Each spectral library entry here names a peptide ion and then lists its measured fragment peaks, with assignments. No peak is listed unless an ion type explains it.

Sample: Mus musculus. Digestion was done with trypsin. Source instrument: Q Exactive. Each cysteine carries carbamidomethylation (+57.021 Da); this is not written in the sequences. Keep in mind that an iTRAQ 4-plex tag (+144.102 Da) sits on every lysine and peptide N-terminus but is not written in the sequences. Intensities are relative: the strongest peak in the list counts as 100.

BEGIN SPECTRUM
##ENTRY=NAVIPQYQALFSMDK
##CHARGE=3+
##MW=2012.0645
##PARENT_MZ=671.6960
mz          Height (%)  label
101.071     6           imm(Q)
120.081     42          imm(F)
136.076     100         imm(Y)
145.109     27          intact tag
226.118     20          PQ internal
291.215     69          y1+
292.128     8           QY internal
330.188     13          b2+
389.181     5           PQY internal
401.263     9           a3+
406.242     11          y2+
429.258     47          b3+
514.347     4           a4+
517.241     7           PQYQ internal
533.284     4           y8-H2O++
537.285     11          y3+
542.342     59          b4+
624.313     23          y4+
767.454     18          b6+
771.384     17          y5+
884.472     7           y6+
955.499     9           y7+
END SPECTRUM
Estimated confidence: 0.99

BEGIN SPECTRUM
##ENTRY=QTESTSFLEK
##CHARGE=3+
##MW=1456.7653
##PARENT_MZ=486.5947
mz          Height (%)  label
102.055     2           imm(E)
120.081     65          imm(F)
145.109     32          intact tag
201.628     1           y2-H2O++
207.113     10          SF-CO internal
233.165     7           FL-CO internal
235.108     2           SF internal
245.173     2           a1+
261.160     2           FL internal
267.175     2           y3++
273.168     16          b1+
291.215     100         y1+
356.205     2           b2-H2O+
374.216     8           b2+
402.247     33          y2-H2O+
420.258     66          y2+
475.264     4           a3+
503.259     27          b3+
533.342     41          y3+
562.296     2           a4+
572.281     13          b4-H2O+
590.291     13          b4+
673.328     15          b5-H2O+
680.411     10          y4+
691.339     5           b5+
750.375     2           a6+
760.360     30          b6-H2O+
767.444     4           y5+
778.371     9           b6+
907.429     6           b7-H2O+
END SPECTRUM
Estimated confidence: 0.99

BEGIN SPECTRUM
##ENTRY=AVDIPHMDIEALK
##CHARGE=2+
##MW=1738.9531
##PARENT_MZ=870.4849
mz          Height (%)  label
110.071     8           imm(H)
145.109     17          intact tag
188.150     7           a1+
201.087     2           EA internal
207.124     4           PH-CO internal
216.146     13          b1+
229.119     2           DI internal
235.119     15          PH internal
243.133     2           IE internal
269.107     4           HM internal
287.220     4           a2+
291.215     29          y1+
315.214     11          b2+
366.159     3           PHM internal
384.134     5           HMD internal
404.299     16          y2+
429.197     2           DIEA internal
430.242     100         b3+
475.338     14          y3+
481.186     12          PHMD internal
512.259     5           b8++
515.332     4           a4+
543.327     12          b4+
550.799     3           y8++
586.366     2           y4-H2O+
594.271     4           PHMDI internal
599.329     2           y9++
604.378     9           y4+
640.380     2           b5+
717.462     9           y5+
723.314     4           PHMDIE internal
832.488     8           y6+
963.533     10          y7+
1100.592    5           y8+
1179.629    2           y9-H2O+
1197.642    15          y9+
END SPECTRUM
Estimated confidence: 0.99

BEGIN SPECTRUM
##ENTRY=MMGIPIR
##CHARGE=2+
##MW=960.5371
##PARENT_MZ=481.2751
mz          Height (%)  label
104.053     3           imm(M)
112.087     6           imm(R-NH3)
145.108     43          intact tag
157.108     4           y1-H2O+
158.092     15          y1-NH3+
175.119     100         y1+
248.155     11          a1+
271.176     11          y2-NH3+
276.150     13          b1+
288.202     7           y2+
368.229     68          y3-NH3+
385.255     26          y3+
407.190     3           b2+
464.212     42          b3+
549.303     17          a4+
555.361     24          y5+
577.296     42          b4+
686.401     62          y6+
END SPECTRUM
Estimated confidence: 0.99

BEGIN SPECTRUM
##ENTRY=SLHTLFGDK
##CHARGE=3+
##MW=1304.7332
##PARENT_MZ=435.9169
mz          Height (%)  label
110.071     40          imm(H)
120.081     29          imm(F)
145.108     11          intact tag
177.102     2           FG-CO internal
187.144     17          TL-CO internal
204.145     3           a1+
205.097     1           FG internal
215.139     2           TL internal
221.103     2           HT-H2O internal
223.156     3           LH-CO internal
232.140     18          b1+
239.114     2           HT internal
241.646     64          b3++
251.150     2           LH internal
274.187     2           y1-NH3+
283.164     49          b4-H2O++
291.215     100         y1+
292.169     30          b4++
317.230     7           a2+
334.187     3           LHT-H2O internal
339.706     2           b5-H2O++
345.225     38          b2+
352.198     2           LHT internal
388.231     2           y2-H2O+
389.212     2           y2-NH3+
406.242     14          y2+
445.253     2           y3-H2O+
454.290     26          a3+
463.263     60          y3+
472.260     1           y7-H2O++
482.284     28          b3+
555.338     1           a4+
565.322     21          b4-H2O+
583.332     3           b4+
592.320     2           y4-H2O+
610.332     54          y4+
678.407     1           b5-H2O+
723.416     6           y5+
824.465     1           y6+
END SPECTRUM
Estimated confidence: 0.99

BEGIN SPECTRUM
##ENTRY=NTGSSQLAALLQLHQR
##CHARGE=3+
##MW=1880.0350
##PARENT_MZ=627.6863
mz          Height (%)  label
101.071     6           imm(Q)
110.071     32          imm(H)
145.109     18          intact tag
157.133     5           LA-CO internal
158.092     4           y1-NH3+
175.119     29          y1+
185.129     7           LA internal
198.088     5           SQ-H2O internal
216.098     5           SQ internal
220.622     4           y3++
223.155     4           LH-CO internal
242.150     7           QL internal
251.150     7           LH internal
256.166     5           LAA internal
259.152     8           b1+
266.125     4           HQ internal
286.151     6           y2-NH3+
303.177     19          y2+
332.680     4           y5-NH3++
379.209     6           QLH internal
397.735     4           y6++
423.209     12          y3-NH3+
440.236     23          y3+
454.277     4           y7++
486.243     11          b4-H2O+
504.254     23          b4+
536.294     5           y4-NH3+
553.321     27          y4+
573.275     20          b5-H2O+
591.284     13          b5+
664.353     12          y5-NH3+
681.380     48          y5+
691.346     9           a6+
701.334     28          b6-H2O+
719.345     100         b6+
777.436     5           y6-NH3+
794.464     55          y6+
804.428     4           a7+
832.429     26          b7+
890.524     4           y7-NH3+
903.466     23          b8+
907.548     30          y7+
961.562     4           y8-NH3+
974.503     25          b9+
978.585     42          y8+
1032.602    4           y9-NH3+
1049.622    34          y9+
1087.589    4           b10+
1162.705    7           y10+
END SPECTRUM
Estimated confidence: 0.99